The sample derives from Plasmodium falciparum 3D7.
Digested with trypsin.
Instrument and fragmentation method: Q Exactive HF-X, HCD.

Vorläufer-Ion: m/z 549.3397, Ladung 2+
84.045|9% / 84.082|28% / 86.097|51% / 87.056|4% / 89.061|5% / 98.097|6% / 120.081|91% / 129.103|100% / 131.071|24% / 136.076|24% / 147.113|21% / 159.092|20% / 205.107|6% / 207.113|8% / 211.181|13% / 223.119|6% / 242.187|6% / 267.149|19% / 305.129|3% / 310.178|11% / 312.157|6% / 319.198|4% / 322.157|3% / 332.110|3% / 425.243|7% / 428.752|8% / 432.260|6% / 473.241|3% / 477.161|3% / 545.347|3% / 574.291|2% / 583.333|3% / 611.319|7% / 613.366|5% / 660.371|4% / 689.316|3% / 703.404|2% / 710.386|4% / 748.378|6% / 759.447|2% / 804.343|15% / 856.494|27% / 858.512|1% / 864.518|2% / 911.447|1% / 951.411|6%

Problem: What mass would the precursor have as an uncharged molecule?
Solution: Result 1096.665 Da; calc: (m/z − 1.00728) × 2.

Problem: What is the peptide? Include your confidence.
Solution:
1. KIPVDIWVK (0.99)

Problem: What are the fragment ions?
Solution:
| m/z | ion |
|---|---|
| 84.08 | imm(K-NH3) |
| 86.10 | imm(L/I) |
| 129.10 | y1-H2O |
| 147.11 | y1 |
| 159.09 | imm(W) |
| 242.19 | b2 |
| 312.16 | int(PVD) |
| 425.24 | int(IPVD) |
| 428.75 | y7²⁺ |
| 432.26 | y3 |
| 545.35 | y4 |
| 611.32 | int(PVDIW) |
| 660.37 | y5 |
| 710.39 | int(PVDIWV) |
| 759.45 | y6 |
| 856.49 | y7 |

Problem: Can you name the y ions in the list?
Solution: y1, y3, y4, y5, y6 and y7.

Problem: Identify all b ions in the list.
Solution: b2.

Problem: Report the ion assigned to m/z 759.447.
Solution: The peak at m/z 759.447 is y6: the last 6 residues (VDIWVK), charge 1+.

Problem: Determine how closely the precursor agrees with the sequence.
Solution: Error in ppm: +0.3 (calculated m/z 549.3395).